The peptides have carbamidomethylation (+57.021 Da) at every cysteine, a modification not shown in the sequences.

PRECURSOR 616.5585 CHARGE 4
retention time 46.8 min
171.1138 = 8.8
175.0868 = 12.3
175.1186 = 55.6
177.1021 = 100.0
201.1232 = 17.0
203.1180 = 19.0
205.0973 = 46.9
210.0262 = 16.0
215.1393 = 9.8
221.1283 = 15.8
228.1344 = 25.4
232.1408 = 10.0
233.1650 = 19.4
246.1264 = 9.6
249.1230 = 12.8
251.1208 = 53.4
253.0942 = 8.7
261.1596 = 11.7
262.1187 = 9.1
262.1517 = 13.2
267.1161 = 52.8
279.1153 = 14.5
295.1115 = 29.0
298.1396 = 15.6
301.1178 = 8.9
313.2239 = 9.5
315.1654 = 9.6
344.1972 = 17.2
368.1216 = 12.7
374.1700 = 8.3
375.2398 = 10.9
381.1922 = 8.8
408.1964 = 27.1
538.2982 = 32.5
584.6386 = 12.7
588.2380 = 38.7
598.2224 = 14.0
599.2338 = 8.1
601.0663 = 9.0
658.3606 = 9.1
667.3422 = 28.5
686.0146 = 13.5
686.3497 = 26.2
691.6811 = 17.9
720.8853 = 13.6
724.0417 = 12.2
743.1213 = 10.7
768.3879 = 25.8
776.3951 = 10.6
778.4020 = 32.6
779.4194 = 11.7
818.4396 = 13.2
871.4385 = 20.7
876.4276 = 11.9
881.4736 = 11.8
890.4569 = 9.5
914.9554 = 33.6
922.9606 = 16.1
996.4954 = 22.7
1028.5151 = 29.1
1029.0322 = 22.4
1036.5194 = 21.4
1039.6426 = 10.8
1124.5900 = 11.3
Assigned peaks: y1 (175.1186); y2 (262.1517); y3 (375.2398); y4 (538.2982); y5 (667.3422); y6 (768.3879); y7 (881.4736); y8 (996.4954); y9 (1124.5900); y12++ (720.8853); y13++ (778.4020); y14++ (871.4385); y15++ (914.9554); y18++ (1028.5151); y18+++ (686.0146); b2 (295.1115); b3 (408.1964); b3-CH4SO (344.1972); a2 (267.1161); IGG internal (228.1344); GGLS internal (315.1654); y18+++ iso1 (686.3497)
Interpretation: M[+15.9949]FIGGLSWDTSKKDLTEYLSR, 0.99
PTMs: oxidation on M1; Mass error: -4.2 ppm; Share of listed intensity explained: 43%; Cleavages seen: 15 of 20; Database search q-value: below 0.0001; From protein: Heterogeneous nuclear ribonucleoprotein D-like (HNRNPDL, O14979); Neutral mass: 2462.205 Da; Stretches of unproven order: M1-F2, G4-L6, T10-K12

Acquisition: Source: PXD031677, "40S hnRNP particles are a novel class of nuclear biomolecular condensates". Sample origin: Homo sapiens. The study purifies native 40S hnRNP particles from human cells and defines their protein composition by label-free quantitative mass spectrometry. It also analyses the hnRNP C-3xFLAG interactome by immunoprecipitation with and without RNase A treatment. Proteins were cut into peptides with trypsin.